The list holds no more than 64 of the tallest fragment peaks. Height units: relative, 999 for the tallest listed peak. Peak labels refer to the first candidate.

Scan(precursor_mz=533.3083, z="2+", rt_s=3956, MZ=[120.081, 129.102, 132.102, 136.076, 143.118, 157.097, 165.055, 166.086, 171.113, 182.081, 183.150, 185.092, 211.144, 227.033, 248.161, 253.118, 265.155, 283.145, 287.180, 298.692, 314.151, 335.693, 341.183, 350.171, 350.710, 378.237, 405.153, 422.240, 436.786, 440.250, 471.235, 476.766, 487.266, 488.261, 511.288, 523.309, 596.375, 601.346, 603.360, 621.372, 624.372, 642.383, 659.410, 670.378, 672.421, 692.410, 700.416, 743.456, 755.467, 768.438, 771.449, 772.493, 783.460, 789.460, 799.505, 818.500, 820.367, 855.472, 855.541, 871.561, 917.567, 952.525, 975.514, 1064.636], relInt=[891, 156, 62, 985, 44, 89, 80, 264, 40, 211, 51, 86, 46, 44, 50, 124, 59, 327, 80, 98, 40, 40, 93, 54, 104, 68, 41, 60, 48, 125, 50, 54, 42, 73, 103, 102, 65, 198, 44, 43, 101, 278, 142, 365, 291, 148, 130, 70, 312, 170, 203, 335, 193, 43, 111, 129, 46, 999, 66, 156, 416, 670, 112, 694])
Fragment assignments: y1 = 182.08, y2 = 253.12, y5 = 621.37, y6 = 768.44, y7 = 855.47, y8 = 952.53, y8²⁺ = 476.77, b2 = 211.14, b5 = 601.35, a2 = 183.15, int. PSFR = 488.26, int. PSFRLV = 700.42, immonium F = 120.08, immonium Y = 136.08
Leading candidate: IPSFRLVAY 95%; IPSFRVLAY 5%
Theoretical neutral mass: 1064.6019 Da
Matched intensity: 41%
Bonds covered: 7 of 8
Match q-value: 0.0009

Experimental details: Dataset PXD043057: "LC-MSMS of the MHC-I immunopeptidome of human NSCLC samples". organism=Homo sapiens. The sample: material: lung tumor tissue; clinical group: non-small cell lung carcinoma; extract: MHC class I immunoprecipitation (W6/32), eluted peptides. The peptides were measured without protease digestion. Spectra were acquired on orbitrap.